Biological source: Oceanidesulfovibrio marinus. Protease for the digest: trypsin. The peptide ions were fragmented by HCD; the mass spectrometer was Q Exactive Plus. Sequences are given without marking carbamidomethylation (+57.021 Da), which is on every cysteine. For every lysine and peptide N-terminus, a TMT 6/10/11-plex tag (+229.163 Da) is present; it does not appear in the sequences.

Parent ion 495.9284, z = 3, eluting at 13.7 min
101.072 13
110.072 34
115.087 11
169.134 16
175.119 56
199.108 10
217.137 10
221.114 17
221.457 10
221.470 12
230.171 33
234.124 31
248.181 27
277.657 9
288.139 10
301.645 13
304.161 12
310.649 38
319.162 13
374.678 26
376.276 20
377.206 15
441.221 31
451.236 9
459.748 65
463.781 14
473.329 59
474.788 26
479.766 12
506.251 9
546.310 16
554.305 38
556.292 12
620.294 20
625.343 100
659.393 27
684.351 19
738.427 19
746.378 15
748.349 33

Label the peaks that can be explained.
101.07	imm. Q
110.07	imm. H
175.12	y_1
221.11	y_3^2+
230.17	tag ion
277.66	y_4^2+
304.16	y_2
377.21	b_1
441.22	y_3
506.25	b_2
554.31	y_4
556.29	b_3-64
620.29	b_3
625.34	y_5
684.35	b_4-64
738.43	y_6
748.35	b_4

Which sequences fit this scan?
M[Oxidation]ENQIALHER
Reliability: 0.99
Close rivals: -

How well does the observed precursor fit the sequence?
The calculated m/z equals 495.9276; accordingly, the error equals +1.7 ppm.

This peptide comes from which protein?
Carboxymuconolactone decarboxylase family protein (E8L03_10590, A0ABX6NFF6), residues 1 to 10; the same sequence is also encoded elsewhere (other genes: 1).